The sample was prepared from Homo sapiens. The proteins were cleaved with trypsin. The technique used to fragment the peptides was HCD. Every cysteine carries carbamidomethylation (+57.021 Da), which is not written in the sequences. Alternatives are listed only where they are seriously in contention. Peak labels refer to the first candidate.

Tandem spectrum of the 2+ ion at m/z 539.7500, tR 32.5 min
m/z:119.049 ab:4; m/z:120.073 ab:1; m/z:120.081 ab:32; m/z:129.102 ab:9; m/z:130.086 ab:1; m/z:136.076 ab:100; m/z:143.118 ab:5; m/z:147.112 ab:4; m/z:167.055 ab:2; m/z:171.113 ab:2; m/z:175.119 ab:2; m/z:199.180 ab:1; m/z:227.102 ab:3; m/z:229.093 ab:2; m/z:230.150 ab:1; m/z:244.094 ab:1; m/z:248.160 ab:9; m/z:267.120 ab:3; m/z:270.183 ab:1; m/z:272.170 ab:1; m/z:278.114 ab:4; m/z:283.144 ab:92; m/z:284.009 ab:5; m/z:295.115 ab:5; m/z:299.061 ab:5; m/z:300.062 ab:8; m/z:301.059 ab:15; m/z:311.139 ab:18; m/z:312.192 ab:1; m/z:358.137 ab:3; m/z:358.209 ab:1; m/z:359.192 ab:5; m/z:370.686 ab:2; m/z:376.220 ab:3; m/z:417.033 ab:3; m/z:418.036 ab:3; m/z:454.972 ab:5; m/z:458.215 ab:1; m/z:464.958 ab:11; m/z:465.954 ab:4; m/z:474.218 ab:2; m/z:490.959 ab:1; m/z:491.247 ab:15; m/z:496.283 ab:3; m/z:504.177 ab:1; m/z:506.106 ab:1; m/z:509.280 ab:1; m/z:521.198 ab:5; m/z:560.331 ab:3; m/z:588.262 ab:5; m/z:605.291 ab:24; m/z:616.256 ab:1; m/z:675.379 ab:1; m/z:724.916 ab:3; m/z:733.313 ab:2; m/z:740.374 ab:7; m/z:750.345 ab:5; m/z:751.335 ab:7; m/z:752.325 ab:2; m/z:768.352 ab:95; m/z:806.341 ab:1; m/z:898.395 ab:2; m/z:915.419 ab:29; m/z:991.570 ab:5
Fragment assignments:
m/z 136.076: Imm-Y
m/z 768.352: y_6
m/z 283.144: a_2
m/z 120.081: Imm-F
m/z 915.419: y_7
m/z 605.291: y_5
m/z 311.139: b_2
m/z 491.247: y_4
m/z 248.160: y_2
m/z 129.102: y_1-H2O
m/z 751.335: y_6-NH3
m/z 359.192: y_3-NH3
m/z 750.345: y_6-H2O
m/z 588.262: y_5-NH3
m/z 521.198: internal YNN[Deamidated]Q
m/z 278.114: internal YN
m/z 147.112: y_1
m/z 376.220: y_3
m/z 358.137: internal NN[Deamidated]Q
m/z 474.218: y_4-NH3
m/z 898.395: y_7-NH3
m/z 244.094: internal N[Deamidated]Q
m/z 130.086: y_1-NH3
m/z 358.209: y_3-H2O
m/z 458.215: y_7 2+
m/z 230.150: y_2-H2O
Suggested sequence: YFYNN[Deamidated]QTK [fairly high]
Modified residues: deamidation on N5; Chemical formula: C50H67N11O16; Calculated monoisotopic mass: 1077.4767 Da; Mass error: +8.1 ppm; Source protein: Tissue factor pathway inhibitor (TFPI, P10646); Location: 141-148